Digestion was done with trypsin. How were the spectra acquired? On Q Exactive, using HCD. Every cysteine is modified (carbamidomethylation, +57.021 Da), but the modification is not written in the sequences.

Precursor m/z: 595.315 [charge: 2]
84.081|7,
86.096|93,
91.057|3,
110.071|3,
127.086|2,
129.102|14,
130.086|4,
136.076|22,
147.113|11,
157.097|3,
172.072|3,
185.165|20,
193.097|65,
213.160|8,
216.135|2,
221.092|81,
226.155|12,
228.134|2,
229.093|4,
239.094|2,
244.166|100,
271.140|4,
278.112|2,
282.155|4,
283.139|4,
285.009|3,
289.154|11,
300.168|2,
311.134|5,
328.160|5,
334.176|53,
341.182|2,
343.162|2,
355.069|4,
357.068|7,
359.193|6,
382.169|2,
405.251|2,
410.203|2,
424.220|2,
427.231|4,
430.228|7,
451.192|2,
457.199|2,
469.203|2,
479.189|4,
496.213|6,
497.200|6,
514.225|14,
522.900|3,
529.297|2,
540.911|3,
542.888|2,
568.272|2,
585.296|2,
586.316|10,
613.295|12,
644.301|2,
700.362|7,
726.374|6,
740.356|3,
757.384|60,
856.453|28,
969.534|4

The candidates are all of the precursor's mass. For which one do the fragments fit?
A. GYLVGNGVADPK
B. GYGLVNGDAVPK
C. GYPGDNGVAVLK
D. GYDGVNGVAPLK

Choice A, GYLVGNGVADPK. Looking at matched b and y ions, we get 12 for A, 8 for B, 3 for C and 3 for D.

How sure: near certain
Peak identities: y2+ at 244.166; imm. L/I at 86.096; b2+ at 221.092; a2+ at 193.097; y8+ at 757.384; b3+ at 334.176; y9+ at 856.453; imm. Y at 136.076; internal LV-CO at 185.165; y1-H2O+ at 129.102; y2-H2O+ at 226.155; y1+ at 147.113; y6+ at 586.316; internal LV at 213.160; imm. K-NH3 at 84.081; y7+ at 700.362; y4+ at 430.228; y3+ at 359.193; internal VGNG at 328.160; y10+ at 969.534; internal VGN at 271.140; internal GNG at 229.093; y1-NH3+ at 130.086; y8-NH3+ at 740.356; internal GN at 172.072; internal VG at 157.097; y5+ at 529.297; internal GVA at 228.134; internal GVAD at 343.162; b7-NH3+ at 644.301; y3-H2O+ at 341.182